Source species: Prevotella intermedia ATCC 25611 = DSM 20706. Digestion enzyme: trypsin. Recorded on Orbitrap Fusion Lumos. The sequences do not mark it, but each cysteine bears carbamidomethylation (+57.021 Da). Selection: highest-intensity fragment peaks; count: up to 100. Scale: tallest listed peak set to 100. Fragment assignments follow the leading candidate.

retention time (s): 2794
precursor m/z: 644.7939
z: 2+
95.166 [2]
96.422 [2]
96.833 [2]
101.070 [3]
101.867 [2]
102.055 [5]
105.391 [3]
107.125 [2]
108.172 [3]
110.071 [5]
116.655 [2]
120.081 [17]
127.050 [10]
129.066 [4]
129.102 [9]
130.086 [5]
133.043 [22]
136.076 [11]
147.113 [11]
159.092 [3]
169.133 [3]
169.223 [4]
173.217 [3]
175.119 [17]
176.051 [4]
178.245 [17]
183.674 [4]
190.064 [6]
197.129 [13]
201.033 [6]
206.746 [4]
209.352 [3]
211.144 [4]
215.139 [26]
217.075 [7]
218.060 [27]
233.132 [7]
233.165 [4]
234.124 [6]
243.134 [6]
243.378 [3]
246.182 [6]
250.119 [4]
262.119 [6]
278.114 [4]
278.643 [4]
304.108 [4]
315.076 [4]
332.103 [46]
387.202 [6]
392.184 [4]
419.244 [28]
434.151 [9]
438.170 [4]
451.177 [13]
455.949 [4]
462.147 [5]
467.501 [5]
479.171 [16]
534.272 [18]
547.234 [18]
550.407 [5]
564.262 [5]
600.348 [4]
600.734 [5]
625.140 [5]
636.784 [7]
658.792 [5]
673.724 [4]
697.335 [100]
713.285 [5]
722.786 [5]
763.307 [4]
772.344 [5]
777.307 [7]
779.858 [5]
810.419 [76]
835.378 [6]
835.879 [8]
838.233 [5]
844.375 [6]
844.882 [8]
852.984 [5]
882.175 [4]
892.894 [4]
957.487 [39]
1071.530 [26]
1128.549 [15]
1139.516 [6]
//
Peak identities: 175.119 is y_1 +R, 419.244 is y_3 +LM, 534.272 is y_4 +D, 697.335 is y_5 +Y, 810.419 is y_6 +I, 957.487 is y_7 +F, 1071.530 is y_8 +N, 1128.549 is y_9 +G, 218.060 is b_2 +CG, 332.103 is b_3 +N, 479.171 is b_4 +F, 315.076 is b_3-NH3, 462.147 is b_4-NH3, 133.043 is a_1, 190.064 is a_2, 304.108 is a_3, 451.177 is a_4, 234.124 is internal-NF-CO, 262.119 is internal-NF, 392.184 is internal-IYD, 120.081 is immonium F, 136.076 is immonium Y
Putative IDs: {"CGNFIYDLMR": "99%"}
Modified residues: only the fixed ones
Theoretical neutral mass: 1287.5740 Da
Error: -0.6 ppm
Share of listed intensity explained: 57%
Peptide ends: one end was not made by the enzyme